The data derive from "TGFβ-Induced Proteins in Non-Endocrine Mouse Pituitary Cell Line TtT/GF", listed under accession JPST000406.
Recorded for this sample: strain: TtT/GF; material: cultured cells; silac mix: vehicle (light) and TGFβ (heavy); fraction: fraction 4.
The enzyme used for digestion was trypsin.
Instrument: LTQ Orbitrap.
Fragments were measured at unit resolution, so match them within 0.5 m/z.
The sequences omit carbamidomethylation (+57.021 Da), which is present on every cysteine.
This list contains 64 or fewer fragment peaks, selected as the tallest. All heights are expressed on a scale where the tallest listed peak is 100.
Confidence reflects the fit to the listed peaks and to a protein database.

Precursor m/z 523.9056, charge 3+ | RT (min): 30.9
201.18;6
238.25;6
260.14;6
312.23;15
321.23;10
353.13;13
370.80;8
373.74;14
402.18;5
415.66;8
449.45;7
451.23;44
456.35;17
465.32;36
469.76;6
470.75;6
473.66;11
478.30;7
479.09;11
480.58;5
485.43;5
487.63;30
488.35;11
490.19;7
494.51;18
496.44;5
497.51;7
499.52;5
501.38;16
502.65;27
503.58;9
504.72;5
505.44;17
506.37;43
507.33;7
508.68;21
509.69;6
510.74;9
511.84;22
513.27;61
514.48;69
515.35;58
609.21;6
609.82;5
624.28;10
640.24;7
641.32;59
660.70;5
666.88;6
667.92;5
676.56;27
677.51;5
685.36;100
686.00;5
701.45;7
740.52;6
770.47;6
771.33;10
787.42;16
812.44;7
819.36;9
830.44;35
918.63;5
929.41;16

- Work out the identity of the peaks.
  y11^2 685.36 | y4 513.27 | y5 641.32 | b8^2 465.32 | b7 830.44 | y11-H2O^2 676.56 | b8-H2O^2 456.35 | b8 929.41 | b4 501.38 | y3 353.13 | y5-NH3 624.28 | y5^2 321.23 | y6^2 370.80 | b7^2 415.66 | b6 701.45 | b7-H2O 812.44 | b11^2 666.88 | y6 740.52 | b10^2 609.21 | y2 238.25 | b2 201.18

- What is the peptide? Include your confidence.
    TVYHAEEVQCDGR(+6.02) 0.99

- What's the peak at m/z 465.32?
  The peak at m/z 465.32 is the ion b8^2, which here means the first 8 residues (TVYHAEEV), charge 2+.

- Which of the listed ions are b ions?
  b2, b4, b6, b7, b8, b10 and b11.

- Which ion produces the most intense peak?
  The signal at m/z 685.36 is annotated y11^2: the last 11 residues (YHAEEVQCDGR), charge 2+.